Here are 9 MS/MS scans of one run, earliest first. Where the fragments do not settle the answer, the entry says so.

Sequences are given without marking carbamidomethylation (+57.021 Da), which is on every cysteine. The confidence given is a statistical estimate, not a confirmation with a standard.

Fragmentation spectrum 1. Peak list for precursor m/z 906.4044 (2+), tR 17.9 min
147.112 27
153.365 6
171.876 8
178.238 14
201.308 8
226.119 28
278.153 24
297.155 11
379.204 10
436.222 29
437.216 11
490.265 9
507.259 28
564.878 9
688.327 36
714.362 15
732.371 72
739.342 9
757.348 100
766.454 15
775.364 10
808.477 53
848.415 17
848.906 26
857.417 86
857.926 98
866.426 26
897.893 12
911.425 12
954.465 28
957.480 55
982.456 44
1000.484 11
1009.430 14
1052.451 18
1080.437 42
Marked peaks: 147.112 (y1 +K), 278.153 (y2 +M), 379.204 (y3 +T), 436.222 (y4 +G), 507.259 (y5 +A), 732.371 (y7 +PQ), 957.480 (y10 +PGA), 688.327 (b6), 1080.437 (b10), 714.362 (y7-H2O), 757.348 (b7-H3PO4), 911.425 (b9-H3PO4), 982.456 (b10-H3PO4), 857.417 (precursor-H3PO4²⁺), 897.893 (precursor-NH3²⁺), 226.119 (int. PQ), 297.155 (int. APQ), 857.926 (precursor-H3PO4²⁺ 13C)
Shortlist:
* LSSERDS(+79.97)PGAPQAGTMK (confident, 98%)
Calculated mass: 1810.7921 Da
Share of listed intensity explained: 71%
From protein: Glutamate-rich protein 5 (Erich5, Q8K0S2)
Stretches of unproven order: L1-D6, P8-A10, P11-Q12

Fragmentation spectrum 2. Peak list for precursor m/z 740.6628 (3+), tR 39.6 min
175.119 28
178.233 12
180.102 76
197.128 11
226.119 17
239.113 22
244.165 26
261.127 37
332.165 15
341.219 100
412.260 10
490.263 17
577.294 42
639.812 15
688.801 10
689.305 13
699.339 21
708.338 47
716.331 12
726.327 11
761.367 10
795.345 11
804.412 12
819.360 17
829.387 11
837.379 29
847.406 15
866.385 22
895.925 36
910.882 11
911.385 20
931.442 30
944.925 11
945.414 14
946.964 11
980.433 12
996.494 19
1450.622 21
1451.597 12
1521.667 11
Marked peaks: 244.165 (y2 +PK), 341.219 (y3 +P), 412.260 (y4 +A), 996.494 (y10), 944.925 (y17²⁺), 980.433 (y18²⁺ +A), 261.127 (b2 +IM(+15.99)), 332.165 (b3 +A), 847.406 (y16-H3PO4²⁺), 895.925 (y17-H3PO4²⁺), 931.442 (y18-H3PO4²⁺), 197.128 (b2-CH4SO), 726.327 (int. PPERDM)
Shortlist:
* IM(+15.99)APPERDMS(+79.97)PSEGDVAPPK (probable, 90%)
Calculated mass: 2218.9640 Da
Share of listed intensity explained: 38%
From protein: Capping protein inhibiting regulator of actin like (Cracdl, E9Q3M9)
Stretches of unproven order: I1-M2, P4-S10, P11-V16, P19-K20

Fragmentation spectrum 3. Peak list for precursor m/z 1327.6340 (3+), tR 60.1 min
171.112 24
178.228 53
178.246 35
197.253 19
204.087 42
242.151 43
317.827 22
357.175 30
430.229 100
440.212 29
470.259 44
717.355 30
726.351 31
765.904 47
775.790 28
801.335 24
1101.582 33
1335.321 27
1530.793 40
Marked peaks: 430.229 (y4), 717.355 (y7 +ESA), 1101.582 (y11), 171.112 (b2 +IG), 242.151 (b3 +A), 470.259 (b5 +LD), 357.175 (int. GALD)
Shortlist:
* IGALDLTNSSSSSSPTTTTHS(+79.97)PAASPPPHTAVLESAPADK (unlikely, 10%)
* IGALDLTNSSSSSSPTTTTHSPAAS(+79.97)PPPHTAVLESAPADK (unlikely, 10%)
* IGALDLTNSSSSSS(+79.97)PTTTTHSPAASPPPHTAVLESAPADK (unlikely, 10%)
The site of the modification is ambiguous.

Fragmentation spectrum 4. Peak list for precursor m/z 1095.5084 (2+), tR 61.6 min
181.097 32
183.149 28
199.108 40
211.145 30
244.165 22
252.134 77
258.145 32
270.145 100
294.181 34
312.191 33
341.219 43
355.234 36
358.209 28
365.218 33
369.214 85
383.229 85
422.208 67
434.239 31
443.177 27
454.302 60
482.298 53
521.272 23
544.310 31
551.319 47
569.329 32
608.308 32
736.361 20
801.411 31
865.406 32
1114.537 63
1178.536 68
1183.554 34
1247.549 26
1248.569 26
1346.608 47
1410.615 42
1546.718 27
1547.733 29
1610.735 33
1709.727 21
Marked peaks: 422.208 (y3 +M(+15.99)QK), 521.272 (y4 +V), 608.308 (y5 +S), 736.361 (y6 +Q), 865.406 (y7 +E), 1178.536 (y10 +PTD), 211.145 (b2 +LP), 312.191 (b3 +T), 383.229 (b4 +A), 482.298 (b5 +V), 569.329 (b6 +S), 258.145 (y2-NH3), 358.209 (y3-CH4SO), 544.310 (y5-CH4SO), 801.411 (y7-CH4SO), 1114.537 (y10-CH4SO), 1247.549 (y11-H3PO4), 1410.615 (y12-H3PO4), 1610.735 (y14-H3PO4), 294.181 (b3-H2O), 365.218 (b4-H2O), 551.319 (b6-H2O), 183.149 (a2), 355.234 (a4), 454.302 (a5), 181.097 (int. PT-H2O), 199.108 (int. PT), 252.134 (int. PTA-H2O), 270.145 (int. PTA), 369.214 (int. PTAV), 443.177 (int. PTDE)
Shortlist:
* LPTAVSLYS(+79.97)PTDEQSVM(+15.99)QK (confident, 99%)
Calculated mass: 2188.9963 Da
Share of listed intensity explained: 83%
From protein: Protein piccolo (Pclo, Q9QYX7)
Stretches of unproven order: L1-P2, L7-S9, P10-D12, M17-K19

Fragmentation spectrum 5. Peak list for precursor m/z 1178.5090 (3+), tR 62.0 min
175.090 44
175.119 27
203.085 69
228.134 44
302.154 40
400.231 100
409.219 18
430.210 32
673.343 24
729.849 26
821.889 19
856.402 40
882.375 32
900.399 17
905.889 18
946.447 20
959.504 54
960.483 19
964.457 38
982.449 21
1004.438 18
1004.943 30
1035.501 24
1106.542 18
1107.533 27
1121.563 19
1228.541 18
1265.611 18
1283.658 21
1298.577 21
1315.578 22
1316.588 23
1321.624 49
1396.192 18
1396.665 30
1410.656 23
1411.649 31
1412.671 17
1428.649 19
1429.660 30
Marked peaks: 175.119 (y1 +R), 400.231 (y3 +PQ), 203.085 (b2 +AM), 302.154 (b3 +V), 430.210 (b4 +Q), 1228.541 (b11), 1315.578 (b12 +S), 1428.649 (b13 +I), 673.343 (y6-H3PO4), 964.457 (y8-H3PO4), 1035.501 (y9-H3PO4), 1106.542 (y10-H3PO4), 1321.624 (y13-H3PO4), 729.849 (y14-H3PO4²⁺), 821.889 (y16-H3PO4²⁺), 1004.438 (y19-H3PO4²⁺), 1410.656 (b13-H2O), 1411.649 (b13-NH3), 175.090 (a2), 228.134 (int. VQ), 1004.943 (y19-H3PO4²⁺ 13C), 1316.588 (b12 13C), 1429.660 (b13 13C)
Shortlist:
* AMVQVSDQTMHSIPTS(+79.97)PSHGSAAAYQGFS(+79.97)PQR (likely, 75%)
* AMVQVSDQTMHSIPT(+79.97)SPSHGSAAAYQGFS(+79.97)PQR (unlikely, 10%)
The site of the modification is ambiguous.
From protein: Pleckstrin homology domain containing, family A member 5 (Plekha5, E9Q6H8)

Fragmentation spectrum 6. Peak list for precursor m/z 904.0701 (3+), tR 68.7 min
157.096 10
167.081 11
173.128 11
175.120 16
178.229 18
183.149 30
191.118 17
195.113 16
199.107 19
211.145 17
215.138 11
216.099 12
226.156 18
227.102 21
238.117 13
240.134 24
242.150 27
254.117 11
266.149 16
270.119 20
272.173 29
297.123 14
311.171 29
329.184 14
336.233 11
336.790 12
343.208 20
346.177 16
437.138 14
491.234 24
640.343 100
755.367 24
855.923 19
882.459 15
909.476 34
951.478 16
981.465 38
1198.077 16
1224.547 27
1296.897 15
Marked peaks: 175.120 (y1 +R), 272.173 (y2 +P), 343.208 (y3 +A), 640.343 (y6 +PAE), 755.367 (y7 +D), 981.465 (y9 +PE), 491.234 (y9²⁺), 242.150 (b3 +GAI)
Shortlist:
* GAIYS(+79.97)IPISEDGGGGSSTPEDPAEAPR (unlikely, 30%)
* GAIYSIPISEDGGGGS(+79.97)STPEDPAEAPR (unlikely, 15%)
* GAIYSIPISEDGGGGSST(+79.97)PEDPAEAPR (unlikely, 15%)
* GAIYSIPISEDGGGGSS(+79.97)TPEDPAEAPR (unlikely, 10%)
The site of the modification is ambiguous.

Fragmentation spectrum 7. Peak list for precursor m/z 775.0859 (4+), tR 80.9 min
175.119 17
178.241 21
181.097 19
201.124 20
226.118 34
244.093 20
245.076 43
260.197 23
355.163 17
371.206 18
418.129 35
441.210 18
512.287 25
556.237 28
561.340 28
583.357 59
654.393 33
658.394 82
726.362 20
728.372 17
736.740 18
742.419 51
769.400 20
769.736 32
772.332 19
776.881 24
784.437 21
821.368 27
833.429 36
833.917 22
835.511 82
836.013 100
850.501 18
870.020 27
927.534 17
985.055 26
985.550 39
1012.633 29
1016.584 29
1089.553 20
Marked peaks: 175.119 (y1 +R), 583.357 (y5), 654.393 (y6 +A), 772.332 (b7), 1016.584 (y10-H3PO4)
Shortlist:
* EMAPQSQPQEELEMGS(+79.97)MPS(+79.97)PVAPLPTR (possible, 55%)

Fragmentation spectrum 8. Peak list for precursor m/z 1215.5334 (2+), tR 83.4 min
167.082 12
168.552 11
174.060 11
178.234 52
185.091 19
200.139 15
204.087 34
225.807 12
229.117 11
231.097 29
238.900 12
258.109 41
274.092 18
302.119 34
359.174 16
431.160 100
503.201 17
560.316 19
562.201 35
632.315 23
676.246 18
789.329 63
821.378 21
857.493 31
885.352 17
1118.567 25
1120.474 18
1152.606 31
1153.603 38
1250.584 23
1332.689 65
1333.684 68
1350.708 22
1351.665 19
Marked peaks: 560.316 (y4), 857.493 (y7 +PVT), 1250.584 (y10 +PES(+79.97)), 821.378 (y13²⁺ +LPT(+79.97)), 174.060 (b1 +(+42.01)-M), 302.119 (b2 +Q), 431.160 (b3 +E), 562.201 (b4 +M), 676.246 (b5 +N), 789.329 (b6 +L), 1152.606 (y10-H3PO4), 1120.474 (y18-NH3²⁺), 258.109 (int. QE), 359.174 (int. MNL), 1153.603 (y10-H3PO4 13C)
Shortlist:
* (+42.01)-MQEMNLLPT(+79.97)PES(+79.97)PVTRQEK (confident, 98%)
Calculated mass: 2429.0409 Da
Share of listed intensity explained: 51%
From protein: 26S proteasome regulatory subunit 6A (Psmc3, O88685)
Stretches of unproven order: L7-T9, P10-S12, P13-T15, R16-K19

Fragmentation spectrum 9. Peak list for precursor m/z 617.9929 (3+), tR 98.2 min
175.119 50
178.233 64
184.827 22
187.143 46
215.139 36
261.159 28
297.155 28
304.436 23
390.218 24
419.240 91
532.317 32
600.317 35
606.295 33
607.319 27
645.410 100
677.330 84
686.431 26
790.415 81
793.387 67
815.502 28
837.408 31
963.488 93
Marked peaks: 175.119 (y1 +R), 419.240 (y3 +PF), 532.317 (y4 +L), 645.410 (y5 +I), 815.502 (y7 +AV), 215.139 (b2 +TI), 187.143 (a2)
Shortlist:
* TIVAAGS(+79.97)VEEAVILPFR (probable, 85%)
Calculated mass: 1850.9543 Da
Share of listed intensity explained: 36%
From protein: SH3 and multiple ankyrin repeat domains protein 2 (Shank2, Q80Z38)
Stretches of unproven order: T1-I2, V3-E10, A11-V12, P15-F16

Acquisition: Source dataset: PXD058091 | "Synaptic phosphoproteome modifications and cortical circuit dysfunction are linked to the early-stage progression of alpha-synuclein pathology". Derived from Mus musculus. Conditions of this sample: strain: C57; material: sensorimotor cortex homogenate; treatment: alpha-synuclein preformed fibrils; time: 3 months post-injection; extract: phosphopeptide enrichment (PolyMAC). Digest: trypsin. Mass spectrometer Orbitrap Fusion Lumos, fragmentation HCD.